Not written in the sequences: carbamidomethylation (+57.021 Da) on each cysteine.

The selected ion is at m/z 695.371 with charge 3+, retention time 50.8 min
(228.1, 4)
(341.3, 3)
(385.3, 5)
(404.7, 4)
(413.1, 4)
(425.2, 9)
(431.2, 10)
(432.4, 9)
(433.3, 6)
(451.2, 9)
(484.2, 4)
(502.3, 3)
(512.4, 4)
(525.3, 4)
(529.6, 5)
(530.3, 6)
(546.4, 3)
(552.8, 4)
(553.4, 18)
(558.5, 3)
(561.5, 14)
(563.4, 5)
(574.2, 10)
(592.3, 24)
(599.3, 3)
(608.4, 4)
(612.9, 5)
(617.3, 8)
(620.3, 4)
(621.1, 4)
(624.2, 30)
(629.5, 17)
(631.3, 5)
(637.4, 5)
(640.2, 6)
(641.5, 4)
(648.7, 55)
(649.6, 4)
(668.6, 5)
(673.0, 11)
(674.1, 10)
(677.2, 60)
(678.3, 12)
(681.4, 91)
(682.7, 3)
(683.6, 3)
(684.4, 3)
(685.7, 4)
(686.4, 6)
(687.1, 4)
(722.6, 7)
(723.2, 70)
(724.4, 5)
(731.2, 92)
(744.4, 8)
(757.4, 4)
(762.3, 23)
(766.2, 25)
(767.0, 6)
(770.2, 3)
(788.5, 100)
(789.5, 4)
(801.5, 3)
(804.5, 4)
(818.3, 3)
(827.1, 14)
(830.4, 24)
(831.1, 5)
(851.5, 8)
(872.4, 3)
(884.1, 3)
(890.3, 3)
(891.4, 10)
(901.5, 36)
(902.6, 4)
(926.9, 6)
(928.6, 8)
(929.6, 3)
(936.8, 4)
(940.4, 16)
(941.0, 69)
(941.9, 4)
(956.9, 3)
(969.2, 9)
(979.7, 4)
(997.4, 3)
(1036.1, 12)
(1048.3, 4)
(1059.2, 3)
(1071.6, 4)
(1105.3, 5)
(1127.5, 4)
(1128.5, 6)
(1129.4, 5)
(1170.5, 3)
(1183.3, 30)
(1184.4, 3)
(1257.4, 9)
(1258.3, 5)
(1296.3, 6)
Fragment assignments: [(425.2, "b4"), (451.2, "y9 2+"), (553.4, "y11 2+"), (592.3, "b11 2+"), (617.3, "y12 2+"), (624.2, "b6"), (648.7, "b12 2+"), (677.2, "b13 2+"), (681.4, "y13 2+"), (723.2, "b7"), (724.4, "b7 isotope"), (731.2, "y7"), (762.3, "b15 2+"), (766.2, "y15 2+"), (770.2, "y8-H2O"), (788.5, "y8"), (789.5, "y8 isotope"), (827.1, "b16 2+"), (830.4, "y16 2+"), (851.5, "b8"), (891.4, "b17 2+"), (901.5, "y9"), (902.6, "y9 isotope"), (928.6, "y18 2+"), (941.0, "b18 2+"), (969.2, "b19 2+"), (1036.1, "b10"), (1048.3, "y10"), (1105.3, "y11"), (1183.3, "b11"), (1184.4, "b11 isotope")]
Putative IDs: {"IDPVQAVQQGFIGGIEEVGK": "99%"}
Mods: none; Intensity explained: 70%; Cleavages seen: 16 of 19; From protein: Dimethylamine corrinoid protein 3 (FXB42_14340, A0A5D0WJM9); Protein positions: 32-51; Organism: Acetobacterium wieringae; Measured neutral mass: 2083.091 Da; Residues whose order the peaks leave open: I1-D2, P3-V4, G14-I15

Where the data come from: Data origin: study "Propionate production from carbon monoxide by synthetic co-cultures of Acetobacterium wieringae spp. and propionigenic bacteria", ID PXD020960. Organisms in this study: Acetobacterium wieringae and Anaerotignum neopropionicum DSM 3847. Conditions of this sample: strain: Acetobacterium wieringae strain JM + Anaerotignum neopropionicum DSM 3847; material: cell pellet; treatment: carbon monoxide with 20 mM acetate; medium: basal medium with 1 mM formate, 0.1 g/L yeast extract, 20 mM acetate, CO/N2/CO2 (50:30:20) headspace; time: day 15; extract: SDS lysate, in-gel trypsin digest; fraction: gel slice 3. Proteolytic enzyme: trypsin. Fragmentation by CID; spectra measured on LTQ Orbitrap. Fragment tolerance: 0.5 m/z.